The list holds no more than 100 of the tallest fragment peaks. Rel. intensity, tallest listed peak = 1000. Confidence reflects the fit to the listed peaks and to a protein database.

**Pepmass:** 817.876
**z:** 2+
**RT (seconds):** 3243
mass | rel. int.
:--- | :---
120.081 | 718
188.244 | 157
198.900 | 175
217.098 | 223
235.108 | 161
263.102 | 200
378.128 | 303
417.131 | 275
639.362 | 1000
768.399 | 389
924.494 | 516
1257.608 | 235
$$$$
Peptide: FDDADFGVEPAPAGAR (0.90)
Mods: none; Intensity explained: 81%; Bonds covered: 5 of 15; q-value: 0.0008; Source protein: Phosphatidyl synthase (KXV57_006656, A0A229WF72); Residues the ladder does not order: F1-D2, A4-F6, G7-V8, P10-R16
Fragment ions: y7 (639.362), y8 (768.399), y10 (924.494), y13 (1257.608), b2 (263.102), b3 (378.128), a2 (235.108), F immonium (120.081)

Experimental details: Derived from Aspergillus fumigatus CEA10. Sample conditions: strain: CEA10; extract: SDS buffer extract. Enzyme: trypsin. MS used: Q Exactive HF.